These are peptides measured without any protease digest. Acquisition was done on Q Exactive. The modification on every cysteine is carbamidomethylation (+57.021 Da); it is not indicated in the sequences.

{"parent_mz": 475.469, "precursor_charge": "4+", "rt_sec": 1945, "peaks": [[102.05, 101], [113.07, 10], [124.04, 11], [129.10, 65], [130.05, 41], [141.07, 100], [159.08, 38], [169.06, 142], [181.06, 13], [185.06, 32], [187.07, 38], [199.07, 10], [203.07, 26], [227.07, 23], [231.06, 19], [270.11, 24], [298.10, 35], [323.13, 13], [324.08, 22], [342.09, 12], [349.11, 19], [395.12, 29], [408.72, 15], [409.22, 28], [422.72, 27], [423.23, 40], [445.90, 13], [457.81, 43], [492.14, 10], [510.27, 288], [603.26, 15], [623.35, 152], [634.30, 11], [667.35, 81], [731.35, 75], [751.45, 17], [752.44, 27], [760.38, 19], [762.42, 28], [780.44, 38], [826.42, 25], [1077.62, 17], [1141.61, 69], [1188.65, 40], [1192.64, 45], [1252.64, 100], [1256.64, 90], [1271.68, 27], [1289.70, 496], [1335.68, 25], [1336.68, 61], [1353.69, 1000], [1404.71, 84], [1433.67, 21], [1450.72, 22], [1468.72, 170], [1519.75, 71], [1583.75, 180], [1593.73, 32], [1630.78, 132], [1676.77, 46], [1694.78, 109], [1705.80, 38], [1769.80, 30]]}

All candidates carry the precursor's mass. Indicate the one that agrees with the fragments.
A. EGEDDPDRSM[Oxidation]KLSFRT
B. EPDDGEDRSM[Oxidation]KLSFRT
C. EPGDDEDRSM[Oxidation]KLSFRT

A fits best. Count the b and y ions that match: 11 for A, 7 for B and 7 for C.

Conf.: very strong, 99%
Peak annotations:
mz,ion
159.08,a2
169.06,b2-H2O
187.07,b2
203.07,int DD-CO
231.06,int DD
298.10,b3-H2O
423.23,y3
510.27,y4
603.26,int PDRSM[Oxidation]
623.35,y5
731.35,int PDRSM[Oxidation]K
751.45,y6
1077.62,y9-CH4SO
1141.61,y9
1192.64,y10-CH4SO
1256.64,y10
1289.70,y11-CH4SO
1335.68,y11-H2O
1353.69,y11
1404.71,y12-CH4SO
1450.72,y12-H2O
1468.72,y12
1519.75,y13-CH4SO
1583.75,y13
1694.78,y14-H2O
1705.80,y15-CH4SO
1769.80,y15